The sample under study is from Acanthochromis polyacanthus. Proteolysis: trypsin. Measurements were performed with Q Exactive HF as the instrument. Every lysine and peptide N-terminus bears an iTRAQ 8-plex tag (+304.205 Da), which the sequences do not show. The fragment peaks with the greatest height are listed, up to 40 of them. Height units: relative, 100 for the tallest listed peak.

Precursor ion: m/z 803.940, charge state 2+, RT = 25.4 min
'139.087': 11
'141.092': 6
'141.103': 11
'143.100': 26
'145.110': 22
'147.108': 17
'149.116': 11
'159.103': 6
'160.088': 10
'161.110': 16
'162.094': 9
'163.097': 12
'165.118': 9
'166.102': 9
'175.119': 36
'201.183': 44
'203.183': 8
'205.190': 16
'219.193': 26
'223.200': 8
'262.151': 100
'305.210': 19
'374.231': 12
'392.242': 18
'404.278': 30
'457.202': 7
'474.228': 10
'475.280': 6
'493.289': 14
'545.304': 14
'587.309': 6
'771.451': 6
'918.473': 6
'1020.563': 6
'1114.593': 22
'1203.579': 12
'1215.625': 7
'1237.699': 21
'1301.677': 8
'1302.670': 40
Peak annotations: y1 at 175.119, y2 at 262.151, cleaved tag at 305.210, b1 at 392.242, y4-17 at 457.202, y4 at 474.228, b2-18 at 475.280, b2 at 493.289, y5 at 587.309, y8 at 918.473, b7 at 1020.563, y10 at 1114.593, y11 at 1215.625
Proposed sequence: STPVTMVLPDSR
Posterior probability: 99%
Calculated mass: 1605.8703 Da; Species: Acanthochromis polyacanthus; Precursor neutral mass: 1605.865 Da; Residues the ladder does not order: P3-V4, T5-V7, P9-D10